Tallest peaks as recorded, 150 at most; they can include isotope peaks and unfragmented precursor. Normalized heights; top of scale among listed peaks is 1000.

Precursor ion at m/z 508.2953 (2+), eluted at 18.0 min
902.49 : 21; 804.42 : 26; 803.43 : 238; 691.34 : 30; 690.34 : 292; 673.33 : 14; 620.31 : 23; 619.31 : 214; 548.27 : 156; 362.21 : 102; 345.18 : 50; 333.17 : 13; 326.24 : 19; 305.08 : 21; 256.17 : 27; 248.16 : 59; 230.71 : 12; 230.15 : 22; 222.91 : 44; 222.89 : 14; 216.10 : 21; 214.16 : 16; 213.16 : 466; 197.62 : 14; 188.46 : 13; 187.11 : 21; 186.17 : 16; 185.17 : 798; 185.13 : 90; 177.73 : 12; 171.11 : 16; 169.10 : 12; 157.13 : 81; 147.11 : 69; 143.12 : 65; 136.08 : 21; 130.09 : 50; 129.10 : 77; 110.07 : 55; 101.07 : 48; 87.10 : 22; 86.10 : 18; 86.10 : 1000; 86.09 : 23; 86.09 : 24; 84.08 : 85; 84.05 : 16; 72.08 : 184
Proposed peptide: IVIAAGENTK (prob. 99%)
Elemental formula: C44H78N12O15 | Theoretical neutral mass: 1014.5710 Da | Precursor mass error: +5.0 ppm | Share of listed intensity explained: 90% | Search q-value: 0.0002 | Protein match: Curved DNA-binding protein (SMACR_01860, A0A8S8ZYR5) | Residues: 226-235 | Neutral mass: 1014.576 Da | Residues the ladder does not order: G6-E7
Peaks accounted for:
y1	147.11
y2	248.16
y3	362.21
y5	548.27
y6	619.31
y7	690.34
y8	803.43
y9	902.49
b2	213.16
b3	326.24
y1-H2O	129.10
y1-NH3	130.09
y2-H2O	230.15
y3-NH3	345.18
y7-NH3	673.33
a2	185.17
int. IA-CO	157.13
int. IA	185.13
int. NT	216.10
int. IAA	256.17
V immonium	72.08
E-H2O immonium	84.05
K-NH3 immonium	84.08
L/I immonium	86.10
L/I immonium iso1	87.10
a2 iso1	186.17
b2 iso1	214.16
y6 iso1	620.31
y7 iso1	691.34

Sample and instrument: Source organism: Sordaria macrospora. Conditions of this sample: genotype: wild type; medium: SWG medium. Enzyme: trypsin. These are HCD spectra acquired on Q Exactive HF.